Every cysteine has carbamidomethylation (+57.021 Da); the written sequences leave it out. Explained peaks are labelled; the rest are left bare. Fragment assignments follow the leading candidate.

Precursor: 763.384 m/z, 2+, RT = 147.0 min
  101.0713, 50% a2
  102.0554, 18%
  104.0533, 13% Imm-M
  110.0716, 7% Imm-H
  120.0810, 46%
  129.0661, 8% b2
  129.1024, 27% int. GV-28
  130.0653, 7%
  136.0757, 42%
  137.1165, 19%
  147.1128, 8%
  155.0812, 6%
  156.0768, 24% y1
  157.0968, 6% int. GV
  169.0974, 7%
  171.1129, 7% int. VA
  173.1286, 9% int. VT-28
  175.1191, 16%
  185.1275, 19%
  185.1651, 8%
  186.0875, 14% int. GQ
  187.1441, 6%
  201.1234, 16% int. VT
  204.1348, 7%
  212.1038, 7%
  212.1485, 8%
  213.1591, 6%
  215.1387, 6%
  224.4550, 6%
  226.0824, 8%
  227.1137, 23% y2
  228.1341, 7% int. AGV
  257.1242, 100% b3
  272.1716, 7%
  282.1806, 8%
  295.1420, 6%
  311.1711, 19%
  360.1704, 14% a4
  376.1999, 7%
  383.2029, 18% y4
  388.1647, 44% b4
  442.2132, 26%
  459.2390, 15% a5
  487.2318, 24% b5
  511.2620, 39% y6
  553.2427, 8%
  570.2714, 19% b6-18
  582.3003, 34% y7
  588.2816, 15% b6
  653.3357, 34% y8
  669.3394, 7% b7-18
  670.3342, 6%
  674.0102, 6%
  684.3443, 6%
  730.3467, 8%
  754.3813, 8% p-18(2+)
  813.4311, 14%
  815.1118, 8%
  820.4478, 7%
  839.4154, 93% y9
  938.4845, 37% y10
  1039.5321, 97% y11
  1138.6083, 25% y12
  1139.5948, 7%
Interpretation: AGQMVTVWAAGAGVAH (99%)
Elemental formula: C67H104N20O19S; Theoretical neutral mass: 1524.7507 Da; Share of listed intensity explained: 68%; Cleavages seen: 12 of 15; Taxon: Homo sapiens; Stretches of unproven order: A1-G2, G11-A12, G13-V14

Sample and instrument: Organism of origin: Homo sapiens. The sample: material: cells; strain: 143B.TK- and its rho0 derivative (mixed); method: SILAC labelling, Q Exactive; silac mix: rho0 cells versus parental 143B.TK- cells. For these spectra the fragmentation method was HCD.